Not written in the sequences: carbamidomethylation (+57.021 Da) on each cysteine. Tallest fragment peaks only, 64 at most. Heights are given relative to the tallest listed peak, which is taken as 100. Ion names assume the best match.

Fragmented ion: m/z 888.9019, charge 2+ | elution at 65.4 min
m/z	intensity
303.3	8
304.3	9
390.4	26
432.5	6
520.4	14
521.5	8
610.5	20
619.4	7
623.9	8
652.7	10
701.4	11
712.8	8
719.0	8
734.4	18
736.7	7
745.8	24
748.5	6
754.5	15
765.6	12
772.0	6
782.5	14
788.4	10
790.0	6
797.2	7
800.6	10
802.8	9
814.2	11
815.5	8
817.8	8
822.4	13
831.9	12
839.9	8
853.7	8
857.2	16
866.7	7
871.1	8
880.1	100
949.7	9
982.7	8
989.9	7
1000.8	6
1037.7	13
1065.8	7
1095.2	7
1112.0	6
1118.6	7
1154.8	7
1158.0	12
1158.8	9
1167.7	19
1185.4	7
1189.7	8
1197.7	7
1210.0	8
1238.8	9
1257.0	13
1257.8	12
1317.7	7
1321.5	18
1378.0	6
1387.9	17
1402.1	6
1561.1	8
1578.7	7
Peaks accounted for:
precursor-H2O++	880.1
y3	390.4
y5	610.5
b9	1167.7
y10	1321.5
b6	734.4
b11	1387.9
y11++	754.5
y6-H2O	782.5
y6	800.6
y2	303.3
y13++	839.9
y12	1578.7
b5	619.4
y12++	790.0
Hits:
1. VVAWYDNEW[Trp->Kynurenin]GYSQR (probable)
PTMs: oxidation to kynurenine on W9
Elemental formula: C81H109N21O25
Theoretical neutral mass: 1775.7903 Da
Mass error: -0.6 ppm
Share of listed intensity explained: 40%
Cleavages seen: 10 of 13
Neutral mass: 1775.789 Da

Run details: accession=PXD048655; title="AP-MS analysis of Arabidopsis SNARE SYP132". Taxon: Arabidopsis thaliana. The sample: material: plasma membrane fraction, GFP-trap co-immunoprecipitate. Proteolytic enzyme: trypsin. Mass spectrometer: LTQ Orbitrap Elite. Fragmentation method: CID. Expect fragment mass errors of up to 0.5 m/z.